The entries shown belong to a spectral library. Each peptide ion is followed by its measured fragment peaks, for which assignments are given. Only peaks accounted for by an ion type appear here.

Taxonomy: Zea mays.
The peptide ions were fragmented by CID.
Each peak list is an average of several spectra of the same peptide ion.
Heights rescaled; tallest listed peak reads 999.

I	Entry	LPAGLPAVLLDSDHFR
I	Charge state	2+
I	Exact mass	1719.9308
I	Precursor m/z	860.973
mass/charge      Height  Annotation
   1510.767          50         y14
   1270.649         966 y11 isotope
   1269.645         870         y11
   1172.594          91         y10
   1101.558         114          y9
   1002.492         260          y8
    889.414         162          y7
    833.517         125  b9 isotope
    832.519         117          b9
    804.920         508 y15^2 isotope
    804.423         404       y15^2
    777.333         100  y6 isotope
    776.320         186          y6
    720.379          84       y13^2
    719.435         100          b8
    661.299         311          y5
    635.322         571       y11^2
    460.249         129  y3 isotope
    459.240         285          y3
    452.279         722          b5
    424.284         999          a5
    226.116         156    int. PAG
Posterior probability: 0.99

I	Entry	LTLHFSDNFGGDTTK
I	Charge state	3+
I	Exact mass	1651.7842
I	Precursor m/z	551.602
mass/charge      Height  Annotation
   1041.435          45         y10
   1024.412          78     y10-NH3
    937.380          57      y9-NH3
    928.437         492          b8
    910.441          51      b8-H2O
    900.444          67          a8
    822.355          38      y8-NH3
    814.394         238          b7
    796.382          31      b7-H2O
    770.344          97       y14^2
    761.833         154   y14-NH3^2
    725.339         231          y7
    719.824          33       y13^2
    711.302          36   y13-NH3^2
    707.320          17      y7-H2O
    663.281          86       y12^2
    654.774          63   y12-NH3^2
    578.270         999          y6
    560.261          69      y6-H2O
    558.248          53   b10-NH3^2
    538.250          38        b9^2
    521.245         290          y5
    503.236          18      y5-H2O
    487.186          49   int. HFSD
    465.278          83          b4
    349.205          47          y3
    251.146          33     int. LH
Posterior probability: 0.99

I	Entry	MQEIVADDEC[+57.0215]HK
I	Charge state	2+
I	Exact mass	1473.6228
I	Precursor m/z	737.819
mass/charge      Height  Annotation
   1215.516         282         y10
   1086.473         296          y9
    973.390         821          y8
    955.382          77      y8-H2O
    874.324         999          y7
    803.287         314          y6
    729.296         126 precursor-NH3^2
    728.802          82 precursor-H2O^2
    688.262         131          y5
    672.289         174       y11^2
    663.782         156   y11-NH3^2
    601.294         148          b5
    573.301          62          a5
    573.237         136          y4
    502.224         317          b4
    485.198          83      b4-NH3
    474.228         160          a4
    389.142         641          b3
    371.189          59    int. QEI
    260.101         207          b2
Posterior probability: 0.99

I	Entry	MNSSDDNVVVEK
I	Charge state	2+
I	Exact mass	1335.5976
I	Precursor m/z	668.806
mass/charge      Height  Annotation
   1205.541         523         y11
   1091.511         999         y10
   1004.478         726          y9
    917.444         487          y8
    802.418         414          y7
    659.784         301 precursor-H2O^2
    594.764         220   y11-NH3^2
    474.284         378          y4
    375.219         292          y3
    246.087         203          b2
Posterior probability: 0.99

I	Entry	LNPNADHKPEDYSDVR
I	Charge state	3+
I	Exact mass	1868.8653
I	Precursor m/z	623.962
mass/charge      Height  Annotation
    980.420         218          y8
    890.438          44          b8
    878.886          39       y15^2
    821.863         999       y14^2
    798.840          91       b14^2
    773.839         149 y13^2 isotope
    773.337          97       y13^2
    754.321          72          y6
    716.318          98       y12^2
    639.301          94          y5
    618.276         128 precursor-NH3^3
    586.258          81       y15^3
    548.244         696       y14^3
    535.215          96  int. PNADH
    490.710         130        y8^2
    274.183         134          y2
    228.131          69          b2
Posterior probability: 0.99